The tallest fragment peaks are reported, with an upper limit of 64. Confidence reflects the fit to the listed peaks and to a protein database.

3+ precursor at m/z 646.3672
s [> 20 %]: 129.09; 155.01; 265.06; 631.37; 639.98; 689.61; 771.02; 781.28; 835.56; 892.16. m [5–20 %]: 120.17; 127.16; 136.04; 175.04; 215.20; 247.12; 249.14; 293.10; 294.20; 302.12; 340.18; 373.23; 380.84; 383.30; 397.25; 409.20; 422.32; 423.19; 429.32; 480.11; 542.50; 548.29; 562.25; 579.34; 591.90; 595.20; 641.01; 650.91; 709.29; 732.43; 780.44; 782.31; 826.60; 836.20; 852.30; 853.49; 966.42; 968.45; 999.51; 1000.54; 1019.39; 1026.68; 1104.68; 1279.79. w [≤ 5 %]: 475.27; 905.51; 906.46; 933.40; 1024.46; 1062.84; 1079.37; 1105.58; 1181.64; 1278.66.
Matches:
- GPIEYVPPVEVEVVVRR - almost certain
PTMs: none; Calculated monoisotopic mass: 1936.0782 Da; Mass error: +0.8 ppm; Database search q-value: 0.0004; Neutral mass: 1936.080 Da; Order taken from the database: G1-P2, P8-V13, V14-R16
Assigned peaks: a2 127.16 | imm. Y 136.04 | b2 155.01 | y1 175.04 | y4++ 265.06 | b4 397.25 | y15+++ 595.20 | y11++ 639.98 | y12++ 689.61 | y13++ 771.02 | y14-H2O++ 826.60 | y14++ 835.56 | y15++ 892.16 | y8-NH3 968.45 | y10 1181.64 | y11 1278.66

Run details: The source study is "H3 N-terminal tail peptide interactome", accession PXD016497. Sample organism: Xenopus laevis. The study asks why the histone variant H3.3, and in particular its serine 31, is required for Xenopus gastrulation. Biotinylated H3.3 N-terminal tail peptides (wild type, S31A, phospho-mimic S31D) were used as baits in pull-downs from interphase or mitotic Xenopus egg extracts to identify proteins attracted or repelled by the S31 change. Recorded for this sample: material: egg extract; extract: biotinylated H3.3 N-terminal tail peptide pull-down, streptavidin beads. Enzymatic digestion was performed using trypsin. Spectra were acquired by HCD fragmentation; the instrument was Orbitrap Fusion. Fragment tolerance: 0.5 m/z.